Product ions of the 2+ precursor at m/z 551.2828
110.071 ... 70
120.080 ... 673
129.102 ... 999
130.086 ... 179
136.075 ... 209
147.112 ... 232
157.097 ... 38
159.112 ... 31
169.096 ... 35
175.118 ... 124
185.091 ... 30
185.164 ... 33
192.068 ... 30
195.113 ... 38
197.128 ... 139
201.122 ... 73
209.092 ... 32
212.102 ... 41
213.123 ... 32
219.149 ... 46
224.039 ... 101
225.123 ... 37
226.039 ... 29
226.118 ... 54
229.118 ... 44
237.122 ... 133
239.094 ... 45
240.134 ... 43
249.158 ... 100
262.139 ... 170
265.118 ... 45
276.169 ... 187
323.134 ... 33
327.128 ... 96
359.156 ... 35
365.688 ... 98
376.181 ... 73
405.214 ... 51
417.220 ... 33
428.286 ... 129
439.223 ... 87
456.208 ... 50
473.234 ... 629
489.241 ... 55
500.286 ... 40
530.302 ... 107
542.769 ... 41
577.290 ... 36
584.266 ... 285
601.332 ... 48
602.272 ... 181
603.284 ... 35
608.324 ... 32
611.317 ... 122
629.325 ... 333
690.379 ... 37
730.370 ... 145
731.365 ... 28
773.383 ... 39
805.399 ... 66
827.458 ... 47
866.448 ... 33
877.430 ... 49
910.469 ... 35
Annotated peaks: {"147.112": "y1", "262.139": "y2", "376.181": "y3", "473.234": "y4", "237.122": "y4++", "602.272": "y5", "730.370": "y6", "365.688": "y6++", "877.430": "y7", "439.223": "y7++", "225.123": "b2", "500.286": "b4", "629.325": "b5", "129.102": "y1-H2O", "130.086": "y1-NH3", "359.156": "y3-NH3", "456.208": "y4-NH3", "584.266": "y5-H2O", "611.317": "b5-H2O", "197.128": "a2", "601.332": "a5", "542.769": "p-NH3++", "212.102": "int(PN)", "276.169": "int(FK)", "327.128": "int(PND)", "405.214": "int(FKE)", "120.080": "imm. F"}
Possible sequences:
  (-17.03)-QLFKEPNDK, confident
PTMs: cyclisation to pyroglutamate on the N-terminus | Theoretical neutral mass: 1100.5502 Da | Intensity explained: 72% | Residues the ladder does not order: Q1-L2

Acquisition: Enzyme: trypsin. What were the spectra measured on? Q Exactive HF.